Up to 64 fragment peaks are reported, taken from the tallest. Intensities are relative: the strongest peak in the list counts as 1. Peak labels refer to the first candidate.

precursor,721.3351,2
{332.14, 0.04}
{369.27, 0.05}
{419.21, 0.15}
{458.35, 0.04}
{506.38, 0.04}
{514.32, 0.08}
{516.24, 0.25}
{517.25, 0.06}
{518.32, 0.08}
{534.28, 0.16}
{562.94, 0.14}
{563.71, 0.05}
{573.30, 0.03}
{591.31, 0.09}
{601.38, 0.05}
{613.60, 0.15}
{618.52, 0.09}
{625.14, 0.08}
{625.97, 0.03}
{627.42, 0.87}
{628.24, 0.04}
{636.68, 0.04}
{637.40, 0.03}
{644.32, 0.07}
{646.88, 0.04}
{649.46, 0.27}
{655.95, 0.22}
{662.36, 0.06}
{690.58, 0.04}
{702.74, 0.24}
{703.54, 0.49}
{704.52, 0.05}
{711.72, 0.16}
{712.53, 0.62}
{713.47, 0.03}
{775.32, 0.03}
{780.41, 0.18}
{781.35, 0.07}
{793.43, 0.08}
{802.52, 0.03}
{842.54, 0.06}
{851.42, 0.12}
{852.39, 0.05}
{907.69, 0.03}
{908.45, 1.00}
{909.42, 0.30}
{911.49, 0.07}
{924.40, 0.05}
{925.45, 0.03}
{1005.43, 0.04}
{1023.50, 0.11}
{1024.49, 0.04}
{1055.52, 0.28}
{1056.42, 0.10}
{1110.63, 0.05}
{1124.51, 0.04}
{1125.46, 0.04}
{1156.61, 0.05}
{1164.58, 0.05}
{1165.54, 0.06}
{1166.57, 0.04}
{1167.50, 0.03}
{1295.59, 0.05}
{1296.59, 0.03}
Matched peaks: {"y3 +GQK": 332.14, "y4 +S": 419.21, "y5 +V": 518.32, "y6 +M": 649.46, "y7 +M": 780.41, "y8 +A": 851.42, "y9 +G": 908.45, "y10 +F": 1055.52, "y11 +T": 1156.61, "y12++ +P": 627.42, "y13++ +G": 655.95, "b5": 534.28, "b6 +G": 591.31, "b7 +A": 662.36, "b8 +M": 793.43, "b9 +M": 924.40, "b10 +V": 1023.50, "b11 +S": 1110.63, "b12 +G": 1167.50, "b13 +Q": 1295.59, "y12-H2O++": 618.52, "b4-H2O": 369.27, "b5-H2O": 516.24, "b6-H2O": 573.30, "b7-H2O": 644.32, "b8-H2O": 775.32, "b10-H2O": 1005.43, "a5": 506.38, "parent-H2O++": 712.53, "y7 M+1": 781.35, "y8 M+1": 852.39, "y9 M+1": 909.42, "b9 M+1": 925.45, "b10 M+1": 1024.49, "y10 M+1": 1056.42, "b13 M+1": 1296.59}
Assignment: MGPTFGAMMVSGQK (prob. 99%)
Molecular formula: C61H100N16O18S3
Calculated monoisotopic mass: 1440.6564 Da
Matched intensity: 72%
Backbone bonds with an ion: 13 of 13
Source protein: Thiamine thiazole synthase, chloroplastic (THI1, A0A8T2R0D7)
Residues: 309-322
Species: Ceratopteris richardii
Order not fixed by the main ion series: none

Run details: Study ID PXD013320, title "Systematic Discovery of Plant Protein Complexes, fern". This sample is of Ceratopteris richardii origin. Sample conditions: run type: fraction series; material: frond extract; extract: native extract, size exclusion chromatography. For digestion, trypsin was used. Mass spectrometer used: Orbitrap Fusion. Fragment m/z values are accurate only to about 0.5.